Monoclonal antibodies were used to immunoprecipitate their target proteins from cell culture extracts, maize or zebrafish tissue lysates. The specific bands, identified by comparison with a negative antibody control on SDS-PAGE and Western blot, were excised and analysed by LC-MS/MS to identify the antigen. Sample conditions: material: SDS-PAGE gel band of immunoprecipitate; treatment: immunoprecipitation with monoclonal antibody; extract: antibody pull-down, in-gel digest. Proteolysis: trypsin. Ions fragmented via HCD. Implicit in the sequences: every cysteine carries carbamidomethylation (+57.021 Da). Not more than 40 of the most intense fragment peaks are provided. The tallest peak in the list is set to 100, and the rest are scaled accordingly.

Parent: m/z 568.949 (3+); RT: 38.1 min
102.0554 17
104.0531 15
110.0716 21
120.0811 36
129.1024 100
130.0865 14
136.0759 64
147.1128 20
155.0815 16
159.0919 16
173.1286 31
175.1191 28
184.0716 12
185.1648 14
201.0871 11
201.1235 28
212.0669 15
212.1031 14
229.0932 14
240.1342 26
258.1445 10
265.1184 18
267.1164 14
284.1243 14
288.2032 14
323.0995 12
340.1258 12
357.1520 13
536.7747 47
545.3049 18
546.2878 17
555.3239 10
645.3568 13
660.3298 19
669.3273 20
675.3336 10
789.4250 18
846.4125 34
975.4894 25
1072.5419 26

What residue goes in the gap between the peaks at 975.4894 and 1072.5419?
A difference of 97.0525 is observed; it matches proline (P), residue mass 97.0528.

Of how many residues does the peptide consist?
It has 15 residues.

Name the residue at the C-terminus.
Lysine, i.e. K.

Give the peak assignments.
102.06: imm(E)
110.07: imm(H)
120.08: imm(F)
129.10: y1-H2O
130.09: y1-NH3
136.08: imm(Y)
147.11: y1
212.07: b2-NH3
229.09: b2
284.12: int(PGE)
340.13: b3-NH3
357.15: b3
536.77: y10(2+)
555.32: y5
789.43: y7
975.49: y9
1072.54: y10

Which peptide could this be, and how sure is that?
NNQLYPGESFAHSIK
Match confidence: 99%
Not ruled out: n/a